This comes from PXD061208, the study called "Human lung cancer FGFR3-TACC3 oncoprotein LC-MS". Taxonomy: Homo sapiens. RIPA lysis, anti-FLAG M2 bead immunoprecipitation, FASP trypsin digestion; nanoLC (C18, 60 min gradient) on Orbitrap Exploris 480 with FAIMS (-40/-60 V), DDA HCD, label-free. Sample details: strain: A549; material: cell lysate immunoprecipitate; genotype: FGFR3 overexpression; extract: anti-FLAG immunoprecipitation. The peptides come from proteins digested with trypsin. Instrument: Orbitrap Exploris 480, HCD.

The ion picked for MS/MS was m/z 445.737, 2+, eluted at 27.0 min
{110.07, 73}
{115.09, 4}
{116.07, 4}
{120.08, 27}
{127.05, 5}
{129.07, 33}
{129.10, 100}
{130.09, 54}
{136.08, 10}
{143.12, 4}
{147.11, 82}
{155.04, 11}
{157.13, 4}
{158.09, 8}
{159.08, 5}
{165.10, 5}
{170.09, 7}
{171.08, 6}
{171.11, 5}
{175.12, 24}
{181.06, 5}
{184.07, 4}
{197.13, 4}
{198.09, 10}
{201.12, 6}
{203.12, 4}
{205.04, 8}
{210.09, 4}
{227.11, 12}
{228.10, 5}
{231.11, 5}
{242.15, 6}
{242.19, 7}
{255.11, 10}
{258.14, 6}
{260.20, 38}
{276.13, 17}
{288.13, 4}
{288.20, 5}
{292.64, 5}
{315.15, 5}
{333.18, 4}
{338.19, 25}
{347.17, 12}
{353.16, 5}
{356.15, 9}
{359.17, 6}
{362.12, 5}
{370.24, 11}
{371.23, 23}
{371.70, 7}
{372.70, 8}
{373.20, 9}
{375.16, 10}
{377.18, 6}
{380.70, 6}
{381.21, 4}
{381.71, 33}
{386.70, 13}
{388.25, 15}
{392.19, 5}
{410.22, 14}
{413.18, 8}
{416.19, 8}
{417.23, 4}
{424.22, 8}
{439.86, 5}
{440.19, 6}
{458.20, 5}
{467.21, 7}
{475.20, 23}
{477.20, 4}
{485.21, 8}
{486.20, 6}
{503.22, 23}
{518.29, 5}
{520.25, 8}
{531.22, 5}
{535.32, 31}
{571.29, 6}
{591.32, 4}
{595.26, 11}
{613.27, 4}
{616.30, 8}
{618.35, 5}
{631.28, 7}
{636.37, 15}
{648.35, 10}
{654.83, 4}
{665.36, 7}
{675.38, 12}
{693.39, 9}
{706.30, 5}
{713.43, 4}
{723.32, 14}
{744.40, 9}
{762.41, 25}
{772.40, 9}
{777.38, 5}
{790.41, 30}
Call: QSASWALK (confidence 85%)
Mods: none; Monoisotopic mass: 889.4658 Da; Intensity explained: 35%; Bonds covered: 4 of 7; From protein: Tetratricopeptide repeat protein 14 (TTC14, Q96N46); Protein positions: 302-309; Precursor neutral mass: 889.459 Da; Residues whose order the peaks leave open: A3-A6
Annotation:
147.11 y1+
260.20 y2+
675.38 y6+
338.19 y6++
762.41 y7+
381.71 y7++
631.28 b6+
129.10 y1-H2O+
130.09 y1-NH3+
242.19 y2-H2O+
744.40 y7-H2O+
372.70 y7-H2O++
198.09 b2-H2O+
356.15 b4-H2O+
613.27 b6-H2O+
416.19 internal ASWA